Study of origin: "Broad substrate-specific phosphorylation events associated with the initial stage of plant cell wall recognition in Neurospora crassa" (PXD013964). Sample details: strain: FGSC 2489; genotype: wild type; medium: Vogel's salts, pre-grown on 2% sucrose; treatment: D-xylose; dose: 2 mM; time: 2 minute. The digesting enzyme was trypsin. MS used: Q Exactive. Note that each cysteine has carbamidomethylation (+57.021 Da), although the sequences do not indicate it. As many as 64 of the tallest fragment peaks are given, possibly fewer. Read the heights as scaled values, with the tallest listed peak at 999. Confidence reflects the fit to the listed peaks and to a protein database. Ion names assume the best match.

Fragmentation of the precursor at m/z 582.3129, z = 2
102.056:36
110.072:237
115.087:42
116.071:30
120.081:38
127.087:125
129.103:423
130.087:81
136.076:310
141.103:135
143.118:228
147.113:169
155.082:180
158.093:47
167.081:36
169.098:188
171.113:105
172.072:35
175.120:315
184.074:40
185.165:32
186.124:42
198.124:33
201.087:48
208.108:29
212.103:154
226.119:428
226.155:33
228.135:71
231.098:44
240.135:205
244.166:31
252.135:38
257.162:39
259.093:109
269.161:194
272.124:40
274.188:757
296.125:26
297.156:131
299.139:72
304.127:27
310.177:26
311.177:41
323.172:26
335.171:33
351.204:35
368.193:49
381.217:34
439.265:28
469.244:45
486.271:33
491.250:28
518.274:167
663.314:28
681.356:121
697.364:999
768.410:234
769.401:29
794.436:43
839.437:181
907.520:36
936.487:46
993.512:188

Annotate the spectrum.
697.364: y6; 274.188: y2; 226.119: int(GPA); 175.120: y1; 768.410: y7; 143.118: a2; 240.135: int(PAA); 993.512: y10; 169.098: int(PA); 839.437: y8; 155.082: int(GP); 212.103: int(PN); 141.103: int(PA-CO); 297.156: int(GPAA); 127.087: int(GP-CO); 171.113: b2; 228.135: b3; 158.093: y1-NH3; 936.487: y9; 469.244: y4-NH3; 257.162: y2-NH3; 486.271: y4

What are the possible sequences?
AVGPAAPNPDVR [firm, 99%]

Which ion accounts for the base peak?
The peak at m/z 697.364 is assigned to y6, which represents the last 6 residues (PNPDVR), charge 1+.

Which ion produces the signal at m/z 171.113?
Assignment for m/z 171.113: b2, i.e. the first 2 residues (AV), charge 1+.